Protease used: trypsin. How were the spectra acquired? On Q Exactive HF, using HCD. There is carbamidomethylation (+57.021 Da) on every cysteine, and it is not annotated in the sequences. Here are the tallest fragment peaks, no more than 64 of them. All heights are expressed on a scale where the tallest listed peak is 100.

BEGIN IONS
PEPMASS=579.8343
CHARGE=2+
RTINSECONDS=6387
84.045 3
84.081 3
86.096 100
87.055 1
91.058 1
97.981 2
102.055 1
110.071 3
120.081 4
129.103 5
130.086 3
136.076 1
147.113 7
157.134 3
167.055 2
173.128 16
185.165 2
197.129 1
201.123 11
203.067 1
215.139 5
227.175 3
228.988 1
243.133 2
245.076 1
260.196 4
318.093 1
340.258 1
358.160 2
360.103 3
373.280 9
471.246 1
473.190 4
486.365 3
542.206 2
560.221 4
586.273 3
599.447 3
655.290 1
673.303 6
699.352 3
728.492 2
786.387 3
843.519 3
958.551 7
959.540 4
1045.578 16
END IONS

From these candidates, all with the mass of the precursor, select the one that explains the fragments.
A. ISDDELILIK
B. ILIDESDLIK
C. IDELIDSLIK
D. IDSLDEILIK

A.

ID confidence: secure
Annotation: [(147.113, "y1"), (260.196, "y2"), (373.280, "y3"), (486.365, "y4"), (599.447, "y5"), (728.492, "y6"), (843.519, "y7"), (958.551, "y8"), (1045.578, "y9"), (201.123, "b2"), (560.221, "b5"), (673.303, "b6"), (786.387, "b7"), (129.103, "y1-H2O"), (130.086, "y1-NH3"), (542.206, "b5-H2O"), (655.290, "b6-H2O"), (173.128, "a2"), (203.067, "internal SD"), (215.139, "internal EL-CO"), (227.175, "internal LI"), (243.133, "internal EL"), (245.076, "internal DE"), (318.093, "internal SDD"), (340.258, "internal LIL"), (358.160, "internal DEL"), (360.103, "internal DDE"), (471.246, "internal DELI"), (473.190, "internal DDEL"), (84.045, "immonium E-H2O"), (84.081, "immonium K-NH3"), (86.096, "immonium L/I"), (102.055, "immonium E")]